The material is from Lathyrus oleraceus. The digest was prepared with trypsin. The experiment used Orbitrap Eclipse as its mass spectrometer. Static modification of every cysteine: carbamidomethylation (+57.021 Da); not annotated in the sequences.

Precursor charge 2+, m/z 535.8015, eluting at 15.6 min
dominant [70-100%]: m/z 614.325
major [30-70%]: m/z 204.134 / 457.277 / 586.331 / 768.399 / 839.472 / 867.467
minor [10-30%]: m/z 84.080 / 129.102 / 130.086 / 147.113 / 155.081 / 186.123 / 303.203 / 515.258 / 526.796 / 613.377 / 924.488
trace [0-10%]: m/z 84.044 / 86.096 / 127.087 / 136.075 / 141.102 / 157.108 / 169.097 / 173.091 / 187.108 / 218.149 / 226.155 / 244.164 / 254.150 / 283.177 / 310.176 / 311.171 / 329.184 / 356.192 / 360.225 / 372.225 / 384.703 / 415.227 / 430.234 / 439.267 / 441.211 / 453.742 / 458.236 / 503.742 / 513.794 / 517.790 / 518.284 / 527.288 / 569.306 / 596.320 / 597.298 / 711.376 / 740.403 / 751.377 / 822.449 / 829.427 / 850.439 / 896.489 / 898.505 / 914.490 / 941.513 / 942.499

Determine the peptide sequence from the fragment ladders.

Neutral mass 1069.588 Da (precursor m/z 535.8015, 2+).

y series, read from the C-terminus, beginning at water plus a proton (19.018):
y1 147.113: +128.095 = K
y2 204.134: +57.021 = G
y3 303.203: +99.069 = V
y4 360.225: +57.022 = G
y5 457.277: +97.052 = P
y? 914.490: +457.213 = a gap (residues unknown)
End of the y ladder to MH+: 156.11 = R

b ladder (N-terminus first), start = proton (1.007):
b? 458.236: +457.229 = a gap (residues unknown)
b? 515.258: +57.022 = G
b? 614.325: +99.067 = V
b? 711.376: +97.051 = P
b? 768.399: +57.023 = G
b? 867.467: +99.068 = V
b? 924.488: +57.021 = G
Step from the last b ion to MH+ less water: 128.10 = K

From b 458.236, y 914.490 and the neutral mass: 301.12 = perhaps D + W (order unknown)

From these steps alone: R(301.12 Da)GVPGVGK.

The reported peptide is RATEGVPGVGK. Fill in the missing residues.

301.12 = ATE (calculated 301.127)
The whole peptide comes to 1069.588 Da, against 1069.588 measured.

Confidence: near certain
Ions assigned:
147.113  y1
204.134  y2
303.203  y3
360.225  y4
457.277  y5
914.490  y10
458.236  b4
515.258  b5
614.325  b6
711.376  b7
356.192  b7++
768.399  b8
384.703  b8++
867.467  b9
924.488  b10
129.102  y1-H2O
130.086  y1-NH3
186.123  y2-H2O
187.108  y2-NH3
896.489  y10-H2O
441.211  b4-NH3
596.320  b6-H2O
597.298  b6-NH3
751.377  b8-NH3
850.439  b9-NH3
453.742  b10-H2O++
586.331  a6
740.403  a8
839.472  a9
526.796  precursor-H2O++
527.288  precursor-NH3++
127.087  internal PG-CO
155.081  internal PG
173.091  internal AT
254.150  internal GVP
311.171  internal GVPG
84.044  imm. E-H2O
84.080  imm. K-NH3